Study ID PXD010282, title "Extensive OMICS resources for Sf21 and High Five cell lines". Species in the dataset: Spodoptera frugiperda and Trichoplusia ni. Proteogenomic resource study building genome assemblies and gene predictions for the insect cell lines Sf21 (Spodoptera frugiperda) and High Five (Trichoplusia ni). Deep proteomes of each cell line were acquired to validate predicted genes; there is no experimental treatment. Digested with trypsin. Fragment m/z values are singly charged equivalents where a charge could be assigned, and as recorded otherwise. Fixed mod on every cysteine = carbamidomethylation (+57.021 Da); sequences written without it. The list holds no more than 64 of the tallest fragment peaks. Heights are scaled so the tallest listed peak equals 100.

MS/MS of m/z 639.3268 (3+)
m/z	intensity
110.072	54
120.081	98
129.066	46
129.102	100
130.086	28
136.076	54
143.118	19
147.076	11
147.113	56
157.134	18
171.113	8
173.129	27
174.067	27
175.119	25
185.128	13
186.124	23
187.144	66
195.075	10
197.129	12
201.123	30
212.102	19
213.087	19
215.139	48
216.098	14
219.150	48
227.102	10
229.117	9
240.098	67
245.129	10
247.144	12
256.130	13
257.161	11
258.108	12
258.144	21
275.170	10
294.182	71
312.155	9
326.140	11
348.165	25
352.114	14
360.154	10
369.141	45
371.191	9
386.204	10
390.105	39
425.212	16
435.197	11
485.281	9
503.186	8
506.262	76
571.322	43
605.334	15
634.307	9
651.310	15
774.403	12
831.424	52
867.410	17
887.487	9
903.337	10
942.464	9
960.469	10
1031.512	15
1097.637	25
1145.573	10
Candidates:
  EQELSLAGKEPEVPDFK - almost certain
Mods: none | Theoretical neutral mass: 1914.9575 Da | Explained intensity: 41% | Measured neutral mass: 1914.959 Da | Order not shown by the fragments: E1-Q2, E3-K9, P11-E12, P14-D15
Labelled peaks: 120.081 [imm(F)] | 129.102 [y1-H2O] | 130.086 [y1-NH3] | 147.113 [y1] | 240.098 [b2-H2O] | 257.161 [internal-AGK] | 258.108 [b2] | 294.182 [y2] | 312.155 [internal-VPD] | 360.154 [internal-PDF] | 369.141 [b3-H2O] | 371.191 [internal-QEL] | 386.204 [internal-AGKE] | 506.262 [y4] | 605.334 [y5] | 831.424 [y7] | 942.464 [y8-H2O] | 960.469 [y8]